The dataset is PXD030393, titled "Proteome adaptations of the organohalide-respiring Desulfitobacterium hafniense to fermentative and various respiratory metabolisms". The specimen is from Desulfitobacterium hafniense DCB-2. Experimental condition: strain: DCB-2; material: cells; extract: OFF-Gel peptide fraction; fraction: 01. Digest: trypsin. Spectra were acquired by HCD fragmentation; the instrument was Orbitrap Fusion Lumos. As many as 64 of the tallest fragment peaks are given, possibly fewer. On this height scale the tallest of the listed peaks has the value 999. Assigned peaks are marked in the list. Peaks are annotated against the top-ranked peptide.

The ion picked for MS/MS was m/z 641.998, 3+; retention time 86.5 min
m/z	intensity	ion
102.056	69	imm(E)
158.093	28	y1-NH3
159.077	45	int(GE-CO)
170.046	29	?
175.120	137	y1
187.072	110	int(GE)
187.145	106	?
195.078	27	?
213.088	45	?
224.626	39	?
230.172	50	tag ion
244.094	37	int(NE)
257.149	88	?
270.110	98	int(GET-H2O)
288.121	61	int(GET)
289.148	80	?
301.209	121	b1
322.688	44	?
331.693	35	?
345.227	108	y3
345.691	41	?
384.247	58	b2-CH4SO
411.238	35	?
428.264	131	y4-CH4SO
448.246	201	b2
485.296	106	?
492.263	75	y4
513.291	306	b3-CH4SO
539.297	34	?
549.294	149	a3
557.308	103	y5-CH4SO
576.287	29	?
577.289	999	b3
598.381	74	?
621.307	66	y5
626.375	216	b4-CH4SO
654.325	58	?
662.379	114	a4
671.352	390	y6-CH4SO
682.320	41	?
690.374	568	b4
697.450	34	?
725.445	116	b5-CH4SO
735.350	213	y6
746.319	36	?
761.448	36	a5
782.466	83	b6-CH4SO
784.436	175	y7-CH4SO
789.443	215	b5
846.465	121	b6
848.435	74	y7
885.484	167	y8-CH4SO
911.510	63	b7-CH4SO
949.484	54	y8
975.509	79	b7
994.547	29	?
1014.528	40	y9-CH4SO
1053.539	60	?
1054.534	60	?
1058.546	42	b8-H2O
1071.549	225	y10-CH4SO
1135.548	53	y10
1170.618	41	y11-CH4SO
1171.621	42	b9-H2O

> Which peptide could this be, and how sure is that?
1. (tmt)-AM(ox)ELVGETLNEM(ox)GLR (prob. 0.99)

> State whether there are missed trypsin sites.
No missed cleavages.

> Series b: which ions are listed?
b1, b2, b3, b4, b5, b6 and b7.